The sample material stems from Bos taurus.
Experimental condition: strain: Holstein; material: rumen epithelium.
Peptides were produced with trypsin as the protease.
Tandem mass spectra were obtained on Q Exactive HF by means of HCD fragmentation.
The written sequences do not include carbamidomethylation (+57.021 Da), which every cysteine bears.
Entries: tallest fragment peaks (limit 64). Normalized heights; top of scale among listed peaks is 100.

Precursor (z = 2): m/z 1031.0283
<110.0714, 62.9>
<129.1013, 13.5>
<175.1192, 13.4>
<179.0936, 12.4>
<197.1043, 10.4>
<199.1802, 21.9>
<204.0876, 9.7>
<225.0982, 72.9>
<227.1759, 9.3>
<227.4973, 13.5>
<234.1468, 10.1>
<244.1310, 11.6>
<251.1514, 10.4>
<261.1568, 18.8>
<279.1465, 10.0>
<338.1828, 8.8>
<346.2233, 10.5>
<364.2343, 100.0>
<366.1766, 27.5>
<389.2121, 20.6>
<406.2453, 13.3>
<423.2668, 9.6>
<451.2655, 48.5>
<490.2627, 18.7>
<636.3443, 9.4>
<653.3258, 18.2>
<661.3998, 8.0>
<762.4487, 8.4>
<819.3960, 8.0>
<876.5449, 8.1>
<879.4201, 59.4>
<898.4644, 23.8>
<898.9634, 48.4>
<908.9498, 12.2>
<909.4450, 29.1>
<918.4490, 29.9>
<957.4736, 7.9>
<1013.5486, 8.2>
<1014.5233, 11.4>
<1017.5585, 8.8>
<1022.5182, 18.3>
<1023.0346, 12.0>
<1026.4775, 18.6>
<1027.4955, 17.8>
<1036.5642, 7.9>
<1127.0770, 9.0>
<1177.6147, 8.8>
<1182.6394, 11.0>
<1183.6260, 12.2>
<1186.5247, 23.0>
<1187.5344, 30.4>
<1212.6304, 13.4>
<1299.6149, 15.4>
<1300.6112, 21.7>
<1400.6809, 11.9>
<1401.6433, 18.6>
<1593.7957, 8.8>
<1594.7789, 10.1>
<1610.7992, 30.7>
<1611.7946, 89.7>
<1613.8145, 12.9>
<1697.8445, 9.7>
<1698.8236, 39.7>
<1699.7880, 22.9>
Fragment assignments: b3 (364.2343) | internal HS (225.0982) | imm H (110.0714) | y8 (879.4201) | b4 (451.2655) | y14 (1610.7992) | y10 iso1 (1187.5344) | y16-NH3^2 (909.4450) | y10 (1186.5247) | a2 (199.1802) | y11 iso1 (1300.6112) | y4 (389.2121) | y2 (261.1568) | y5 (490.2627) | y9 (1026.4775) | parent-NH3^2 (1022.5182) | y6 (653.3258) | y11 (1299.6149) | y1-H2O (129.1013) | y16-H2O^2 (908.9498) | y2-NH3 (244.1310) | b10 (1182.6394) | b3-H2O (346.2233) | internal HS-CO (197.1043) | internal IH (251.1514) | y15 (1697.8445) | b2 (227.1759) | b9-H2O (1017.5585) | internal IHS (338.1828) | b7 (762.4487) | b6 (661.3998)
ID: IIHSPLTICFPEYTGANK (prob. 99%)
Elemental formula: C94H145N23O27S
Calculated monoisotopic mass: 2060.0401 Da
Error: +0.9 ppm
Share of listed intensity explained: 57%
Bond coverage: 12 of 17
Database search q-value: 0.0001
Protein match: Guanine nucleotide-binding protein G(i) subunit alpha-2 (GNAI2, F6RQC9)
Taxon: Bos taurus
Precursor neutral mass: 2060.042 Da